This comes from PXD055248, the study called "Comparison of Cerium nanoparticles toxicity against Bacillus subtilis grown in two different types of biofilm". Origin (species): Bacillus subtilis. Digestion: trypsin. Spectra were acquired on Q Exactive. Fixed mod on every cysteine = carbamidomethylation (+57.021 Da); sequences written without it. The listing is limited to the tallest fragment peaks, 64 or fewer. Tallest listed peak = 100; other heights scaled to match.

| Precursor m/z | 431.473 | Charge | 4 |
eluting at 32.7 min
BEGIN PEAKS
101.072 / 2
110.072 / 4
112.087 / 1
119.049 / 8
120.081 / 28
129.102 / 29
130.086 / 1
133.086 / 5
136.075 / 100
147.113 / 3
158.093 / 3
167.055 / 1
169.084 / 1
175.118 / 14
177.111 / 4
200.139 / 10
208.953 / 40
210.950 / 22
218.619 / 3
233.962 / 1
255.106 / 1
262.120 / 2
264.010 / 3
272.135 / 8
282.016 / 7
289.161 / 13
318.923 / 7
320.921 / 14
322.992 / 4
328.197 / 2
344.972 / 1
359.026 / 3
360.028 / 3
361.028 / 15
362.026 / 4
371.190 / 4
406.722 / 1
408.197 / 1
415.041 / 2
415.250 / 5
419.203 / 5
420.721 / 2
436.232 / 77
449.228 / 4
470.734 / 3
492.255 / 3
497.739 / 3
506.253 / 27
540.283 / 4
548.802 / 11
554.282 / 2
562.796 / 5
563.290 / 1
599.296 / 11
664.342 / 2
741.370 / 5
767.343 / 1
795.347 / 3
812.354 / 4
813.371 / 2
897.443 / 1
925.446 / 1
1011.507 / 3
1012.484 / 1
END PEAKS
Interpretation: AKQEFHVGNLYFNR, probability 99%
Mods: none
Formula: C79H115N23O21
Theoretical neutral mass: 1721.8638 Da
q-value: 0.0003
Source protein: 1-pyrroline-5-carboxylate dehydrogenase 2 (putC, P94391)
Taxon: Bacillus subtilis
Neutral mass: 1721.863 Da
Residues the ladder does not order: A1-K2, E4-H6
Peak annotations: 136.075 (imm Y), 436.232 (y3), 120.081 (imm F), 506.253 (b9^2), 175.118 (y1), 289.161 (y2), 599.296 (y4), 200.139 (b2), 272.135 (y2-NH3), 562.796 (b10^2), 741.370 (b6), 419.203 (y3-NH3), 110.072 (imm H), 371.190 (b6^2), 449.228 (b8^2), 1011.507 (b9), 218.619 (y3^2), 497.739 (b9-NH3^2), 158.093 (y1-NH3), 554.282 (b10-NH3^2), 262.120 (int(FN)), 101.072 (imm Q), 420.721 (b7^2), 328.197 (b3), 112.087 (imm R-NH3), 897.443 (b8), 408.197 (int(HVGN))